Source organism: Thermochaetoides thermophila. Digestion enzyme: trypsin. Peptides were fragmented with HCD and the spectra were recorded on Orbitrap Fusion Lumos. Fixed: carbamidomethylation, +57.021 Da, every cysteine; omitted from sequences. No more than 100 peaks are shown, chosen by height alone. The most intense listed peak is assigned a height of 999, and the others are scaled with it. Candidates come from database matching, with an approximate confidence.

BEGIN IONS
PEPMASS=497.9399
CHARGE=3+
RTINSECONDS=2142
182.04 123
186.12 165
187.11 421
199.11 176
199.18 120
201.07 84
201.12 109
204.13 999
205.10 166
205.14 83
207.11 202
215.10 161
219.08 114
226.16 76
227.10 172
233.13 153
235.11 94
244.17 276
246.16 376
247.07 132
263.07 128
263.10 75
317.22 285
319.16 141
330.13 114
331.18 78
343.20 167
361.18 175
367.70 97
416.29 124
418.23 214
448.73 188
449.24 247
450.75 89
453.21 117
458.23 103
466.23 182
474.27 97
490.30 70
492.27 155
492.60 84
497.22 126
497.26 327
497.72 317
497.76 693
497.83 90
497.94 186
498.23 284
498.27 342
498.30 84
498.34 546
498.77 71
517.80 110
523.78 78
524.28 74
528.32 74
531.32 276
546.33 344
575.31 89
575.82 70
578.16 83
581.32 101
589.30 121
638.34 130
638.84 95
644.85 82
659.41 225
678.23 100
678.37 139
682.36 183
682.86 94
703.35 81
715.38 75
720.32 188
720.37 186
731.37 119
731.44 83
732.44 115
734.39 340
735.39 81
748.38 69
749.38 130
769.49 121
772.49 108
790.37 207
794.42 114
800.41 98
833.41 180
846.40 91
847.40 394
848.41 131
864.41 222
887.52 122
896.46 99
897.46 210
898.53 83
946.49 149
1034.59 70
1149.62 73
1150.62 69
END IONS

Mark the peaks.
204.13 [y_2 +GK], 319.16 [y_3 +D], 418.23 [y_4 +V], 546.33 [y_5 +K], 659.41 [y_6 +I], 772.49 [y_7 +L], 887.52 [y_8 +D], 1034.59 [y_9 +F], 517.80 [y_9++], 1149.62 [y_10 +D], 575.31 [y_10++], 682.36 [y_12++ +DV], 343.20 [b_3 +KDV], 458.23 [b_4 +D], 720.32 [b_6 +FD], 833.41 [b_7 +L], 946.49 [b_8 +I], 644.85 [b_11++ +KVD], 186.12 [y_2-H2O], 187.11 [y_2-NH3], 528.32 [y_5-H2O], 227.10 [b_2-NH3], 492.27 [precursor-NH3+++], 497.94 [precursor+++], 330.13 [DVD internal], 205.14 [y_2 13C], 492.60 [precursor-NH3+++ 13C], 575.82 [y_10++ 13C], 682.86 [y_12++ 13C], 1150.62 [y_10 13C]

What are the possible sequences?
KDVDFDLIKVDGK
Conf.: confident, 99%
Not ruled out: none